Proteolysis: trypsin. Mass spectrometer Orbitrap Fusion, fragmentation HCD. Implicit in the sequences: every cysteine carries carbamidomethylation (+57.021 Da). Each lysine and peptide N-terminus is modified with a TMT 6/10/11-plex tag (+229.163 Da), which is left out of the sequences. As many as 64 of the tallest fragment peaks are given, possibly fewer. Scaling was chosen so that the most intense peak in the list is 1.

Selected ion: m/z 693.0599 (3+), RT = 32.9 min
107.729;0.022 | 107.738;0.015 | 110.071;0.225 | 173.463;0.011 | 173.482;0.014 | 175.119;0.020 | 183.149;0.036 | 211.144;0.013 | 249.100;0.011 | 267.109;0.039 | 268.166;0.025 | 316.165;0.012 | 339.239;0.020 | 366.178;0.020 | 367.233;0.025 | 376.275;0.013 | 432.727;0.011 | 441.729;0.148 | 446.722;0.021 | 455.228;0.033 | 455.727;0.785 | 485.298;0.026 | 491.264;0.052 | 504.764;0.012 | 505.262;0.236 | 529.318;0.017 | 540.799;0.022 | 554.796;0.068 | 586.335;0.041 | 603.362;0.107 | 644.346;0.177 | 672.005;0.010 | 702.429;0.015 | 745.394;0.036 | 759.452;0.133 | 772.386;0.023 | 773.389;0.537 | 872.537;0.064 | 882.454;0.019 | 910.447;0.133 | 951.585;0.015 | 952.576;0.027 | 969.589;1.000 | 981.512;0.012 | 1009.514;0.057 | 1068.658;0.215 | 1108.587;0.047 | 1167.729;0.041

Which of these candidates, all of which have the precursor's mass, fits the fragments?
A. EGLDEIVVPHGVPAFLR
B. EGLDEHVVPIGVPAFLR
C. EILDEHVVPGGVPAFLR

(B)
Matched fragment ions of the b and y series: 7 for A, 18 for B and 4 for C.

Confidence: very high, 99%
Peaks accounted for: immonium H 110.071; y1 175.119; internal PI-CO 183.149; internal PI 211.144; internal EH-H2O 249.100; internal EH 267.109; internal PIG 268.166; internal PAF 316.165; internal EHV 366.178; internal VPIG 367.233; b6-H2O(2+) 446.722; b6(2+) 455.727; y9(2+) 485.298; b7(2+) 505.262; b3 529.318; b8(2+) 554.796; y5-NH3 586.335; y5 603.362; b4 644.346; y6 702.429; a5 745.394; y7 759.452; b5 773.389; y8 872.537; a6 882.454; b6 910.447; y9 969.589; b7 1009.514; y10 1068.658; b8 1108.587; y11 1167.729